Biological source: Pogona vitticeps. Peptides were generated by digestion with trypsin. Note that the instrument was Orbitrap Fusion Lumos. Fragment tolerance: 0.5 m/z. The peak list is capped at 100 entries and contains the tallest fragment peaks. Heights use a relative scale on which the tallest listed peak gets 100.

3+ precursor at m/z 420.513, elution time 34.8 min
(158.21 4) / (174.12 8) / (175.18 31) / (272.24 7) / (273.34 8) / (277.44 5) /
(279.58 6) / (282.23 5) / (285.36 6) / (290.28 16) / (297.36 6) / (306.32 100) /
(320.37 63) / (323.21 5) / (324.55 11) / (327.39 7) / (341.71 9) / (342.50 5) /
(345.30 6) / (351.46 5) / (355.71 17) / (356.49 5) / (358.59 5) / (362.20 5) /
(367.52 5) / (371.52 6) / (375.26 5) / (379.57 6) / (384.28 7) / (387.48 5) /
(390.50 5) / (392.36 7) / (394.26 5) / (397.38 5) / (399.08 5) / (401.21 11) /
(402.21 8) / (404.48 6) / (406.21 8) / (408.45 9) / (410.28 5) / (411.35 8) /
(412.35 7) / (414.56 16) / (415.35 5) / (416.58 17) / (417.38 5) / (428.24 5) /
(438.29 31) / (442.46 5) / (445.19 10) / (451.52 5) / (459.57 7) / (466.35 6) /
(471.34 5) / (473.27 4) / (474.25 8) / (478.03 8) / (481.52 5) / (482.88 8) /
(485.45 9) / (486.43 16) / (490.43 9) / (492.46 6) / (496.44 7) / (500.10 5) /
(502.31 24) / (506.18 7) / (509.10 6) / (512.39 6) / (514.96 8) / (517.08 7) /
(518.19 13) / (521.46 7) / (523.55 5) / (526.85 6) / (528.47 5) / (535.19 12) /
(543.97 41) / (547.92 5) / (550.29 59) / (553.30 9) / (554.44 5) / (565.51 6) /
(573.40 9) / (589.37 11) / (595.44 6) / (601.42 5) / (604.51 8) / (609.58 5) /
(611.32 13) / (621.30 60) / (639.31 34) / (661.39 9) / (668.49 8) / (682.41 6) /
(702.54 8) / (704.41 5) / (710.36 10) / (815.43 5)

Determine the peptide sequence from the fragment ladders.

Since the precursor at m/z 420.513 has charge 3+, its neutral mass is 1258.517 Da.

y ladder, starting at 19.018 for water plus a proton, read from the C-terminus:
y1 175.18: +156.16 = R
y2 290.28: +115.10 = D
y4 550.29: +260.01 = tentatively E + M, or F + L/I, or L/I + M(+15.99), or P + Y, order unknown
y5 621.30: +71.01 = A
y7 815.43: +194.13 = tentatively G + H, or P + P, order unknown
How far from the last y ion to MH+? 444.09 = a gap (residues unknown)

b ions, from the N-terminus, starting at a proton (1.007):
b? 174.12: +173.11 = a gap (residues unknown)
b? 445.19: +271.07 = tentatively D + R, order unknown
b? 502.31: +57.12 = G
b? 639.31: +137.00 = H
b? 710.36: +71.05 = A

Combined: (173.11 Da)(271.07 Da)GHA(260.01 Da)DR. These steps give only the mass of each gap.

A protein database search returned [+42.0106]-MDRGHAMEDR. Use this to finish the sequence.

Gap 173.11 -> [+42.0106]-M (173.051)
Gap 271.07 -> DR (271.128)
Gap 260.01 -> ME (260.083)
Total: 1258.518 Da calculated, 1258.517 Da from the precursor.

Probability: 99%
Ions assigned:
- b1+, 174.12
- y1+, 175.18
- y2+, 290.28
- b5++, 320.37
- y8+++ or b8+++, 324.55
- b6++, 355.71
- y3-H2O+, 401.21
- y7++, 408.45
- precursor-H2O+++, 414.56
- b3+, 445.19
- y8++, 486.43
- b4+, 502.31
- y9++, 543.97
- y4+, 550.29
- y5+, 621.30
- b5+, 639.31
- b6+, 710.36
- y7+, 815.43